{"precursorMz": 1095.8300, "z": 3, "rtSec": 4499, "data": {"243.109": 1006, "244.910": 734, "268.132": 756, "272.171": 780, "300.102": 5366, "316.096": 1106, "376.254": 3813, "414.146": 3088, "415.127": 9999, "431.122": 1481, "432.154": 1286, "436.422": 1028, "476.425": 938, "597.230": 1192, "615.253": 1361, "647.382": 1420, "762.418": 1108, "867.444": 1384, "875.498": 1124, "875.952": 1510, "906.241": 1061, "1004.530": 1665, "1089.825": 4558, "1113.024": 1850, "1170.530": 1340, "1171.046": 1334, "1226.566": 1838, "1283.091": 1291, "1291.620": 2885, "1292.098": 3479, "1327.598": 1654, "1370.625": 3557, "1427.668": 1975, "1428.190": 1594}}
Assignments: 376.25 -> y3; 647.38 -> y5; 762.42 -> y6; 875.50 -> y7; 1004.53 -> y8; 875.95 -> y14^2+; 1113.02 -> y18^2+; 1170.53 -> y19^2+; 1292.10 -> y21^2+; 1327.60 -> y22^2+; 1427.67 -> y24^2+; 432.15 -> b4; 867.44 -> y14-17^2+; 1283.09 -> y21-18^2+; 300.10 -> b3-17; 414.15 -> b4-18; 415.13 -> b4-17; 615.25 -> b6-17; 1089.83 -> parent-18^3+
Candidate sequences: {"QGMDLSAN(+0.98)QDEETDQETFQLEIDRDTKK": "uncertain, 45%", "QGMDLSANQ(+0.98)DEETDQETFQLEIDRDTKK": "uncertain, 40%"}
Observed mass: 3284.468 Da

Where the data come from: Organism: Homo sapiens. Experimental condition: material: cultured cells; fraction: HILIC fraction 14. Protease for the digest: trypsin. Which fragmentation method? HCD.